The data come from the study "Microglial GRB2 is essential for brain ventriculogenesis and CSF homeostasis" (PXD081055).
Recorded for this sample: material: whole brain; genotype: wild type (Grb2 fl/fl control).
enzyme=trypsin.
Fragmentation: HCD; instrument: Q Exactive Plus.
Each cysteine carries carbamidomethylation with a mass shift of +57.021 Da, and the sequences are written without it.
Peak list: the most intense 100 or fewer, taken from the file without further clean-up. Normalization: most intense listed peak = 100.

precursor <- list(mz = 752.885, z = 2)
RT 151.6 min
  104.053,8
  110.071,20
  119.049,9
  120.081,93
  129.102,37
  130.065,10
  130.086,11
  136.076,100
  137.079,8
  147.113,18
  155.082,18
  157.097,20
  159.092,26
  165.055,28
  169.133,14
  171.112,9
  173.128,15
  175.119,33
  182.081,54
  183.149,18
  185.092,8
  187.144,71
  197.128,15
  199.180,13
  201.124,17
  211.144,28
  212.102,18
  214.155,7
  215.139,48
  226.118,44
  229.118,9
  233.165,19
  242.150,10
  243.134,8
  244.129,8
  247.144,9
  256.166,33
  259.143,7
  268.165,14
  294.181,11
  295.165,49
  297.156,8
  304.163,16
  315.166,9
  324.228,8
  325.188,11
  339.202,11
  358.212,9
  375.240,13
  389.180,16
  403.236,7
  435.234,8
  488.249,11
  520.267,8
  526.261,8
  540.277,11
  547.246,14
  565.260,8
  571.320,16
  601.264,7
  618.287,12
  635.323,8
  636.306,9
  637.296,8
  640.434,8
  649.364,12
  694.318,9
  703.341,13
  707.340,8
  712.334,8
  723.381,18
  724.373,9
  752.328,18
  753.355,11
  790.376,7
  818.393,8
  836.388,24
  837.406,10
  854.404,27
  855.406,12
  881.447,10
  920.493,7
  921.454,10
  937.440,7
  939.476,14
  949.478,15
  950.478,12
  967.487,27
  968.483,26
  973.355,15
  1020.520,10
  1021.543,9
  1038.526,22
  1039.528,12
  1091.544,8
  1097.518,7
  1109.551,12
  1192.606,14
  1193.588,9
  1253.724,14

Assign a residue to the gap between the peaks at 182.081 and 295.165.
The peaks are 113.084 apart, matching leucine or isoleucine (L/I) with residue mass 113.084.

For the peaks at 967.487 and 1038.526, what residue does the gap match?
The peaks are 71.039 apart, matching alanine (A) with residue mass 71.037.

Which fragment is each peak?
Imm-F (120.08) | a(2) (129.10) | Imm-Y (136.08) | Imm-Y isotope (137.08) | b(2) (157.10) | y(1) (182.08) | int(AAT-18) (226.12) | int(GLA) (242.15) | int(AAT) (244.13) | b(3) (256.17) | y(2) (295.17) | int(GVF) (304.16) | int(GSGL) (315.17) | a(4) (375.24) | b(4) (403.24) | b(6)-18 (635.32) | b(9)-18 (836.39) | b(9) (854.40) | b(9) isotope (855.41) | b(10)-18 (949.48) | b(10)-18 isotope (950.48) | b(10) (967.49) | b(10) isotope (968.48) | b(11)-18 (1020.52) | b(11) (1038.53) | b(11) isotope (1039.53) | b(12)-18 (1091.54) | b(13)-18 (1192.61)

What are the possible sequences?
VGVFSYGSGLAATLY
Probability correct: 0.99

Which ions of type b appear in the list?
b2, b3, b4, b9, b10 and b11.

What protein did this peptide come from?
Hydroxymethylglutaryl-CoA synthase, cytoplasmic (Hmgcs1, Q8JZK9), residues 370 to 384.

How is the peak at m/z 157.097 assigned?
m/z 157.097, ion b(2), the first 2 residues (VG), charge 1+.